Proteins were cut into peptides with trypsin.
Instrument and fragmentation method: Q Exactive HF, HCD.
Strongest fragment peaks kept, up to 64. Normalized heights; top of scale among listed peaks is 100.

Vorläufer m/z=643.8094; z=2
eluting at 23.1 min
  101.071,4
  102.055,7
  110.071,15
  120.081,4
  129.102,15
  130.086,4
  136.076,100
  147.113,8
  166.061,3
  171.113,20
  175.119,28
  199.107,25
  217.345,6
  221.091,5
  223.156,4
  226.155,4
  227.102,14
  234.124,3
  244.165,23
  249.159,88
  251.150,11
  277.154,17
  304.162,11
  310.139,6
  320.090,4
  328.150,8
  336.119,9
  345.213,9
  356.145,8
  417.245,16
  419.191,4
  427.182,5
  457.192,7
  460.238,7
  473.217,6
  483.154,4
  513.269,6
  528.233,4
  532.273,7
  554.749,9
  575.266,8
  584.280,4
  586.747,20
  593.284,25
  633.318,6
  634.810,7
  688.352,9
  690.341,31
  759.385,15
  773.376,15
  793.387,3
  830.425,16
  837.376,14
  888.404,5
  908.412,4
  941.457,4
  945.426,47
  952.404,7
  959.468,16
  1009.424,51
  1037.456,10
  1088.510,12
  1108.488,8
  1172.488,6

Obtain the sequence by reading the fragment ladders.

Neutral precursor mass: 1285.604 Da, from m/z 643.8094 at charge 2+.

y ions, from the C-terminus, starting at water plus a proton (19.018):
y1 147.113: +128.095 = K
y2 244.165: +97.052 = P
y3 345.213: +101.048 = T
y4 460.238: +115.025 = D
y5 575.266: +115.028 = D
y6 688.352: +113.086 = L/I
y7 759.385: +71.033 = A
y8 830.425: +71.040 = A
y9 959.468: +129.043 = E
y10 1088.510: +129.042 = E
Step from the final y ion to the whole peptide (MH+): 198.10 = tentatively P + T, order unknown

From a start of one proton (1.007), the b ions read from the N-terminal end:
b2 199.107: +198.100 = tentatively P + T, order unknown
b3 328.150: +129.043 = E
b4 457.192: +129.042 = E
b5 528.233: +71.041 = A

What the steps support is [198.100 Da]EEAALDDTPK; they leave the rest open. L = Leu or Ile.

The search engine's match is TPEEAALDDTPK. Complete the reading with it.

Gap 198.100 -> TP (198.100)
Its calculated mass is 1285.604 Da, and the precursor gives 1285.604.

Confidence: very high, 99%
Matched peaks: [(102.055, "imm. E"), (129.102, "y1-H2O"), (130.086, "y1-NH3"), (147.113, "y1"), (171.113, "a2"), (199.107, "b2"), (226.155, "y2-H2O"), (244.165, "y2"), (310.139, "b3-H2O"), (328.150, "b3"), (345.213, "y3"), (356.145, "internal PEE"), (427.182, "internal PEEA"), (457.192, "b4"), (460.238, "y4"), (528.233, "b5"), (575.266, "y5"), (584.280, "y11-H2O^2"), (593.284, "y11^2"), (634.810, "precursor-H2O^2"), (688.352, "y6"), (759.385, "y7"), (830.425, "y8"), (941.457, "y9-H2O"), (959.468, "y9"), (1088.510, "y10")]
Likely also present: IYGDM(+15.99)GTDIER (2+), giving y1 175.119, b2 277.154, y2 304.162, y3 417.245, y4 532.273, y5 633.318, y6 690.341, y7 837.376, y8 952.404, y9 1009.424, y10 1172.488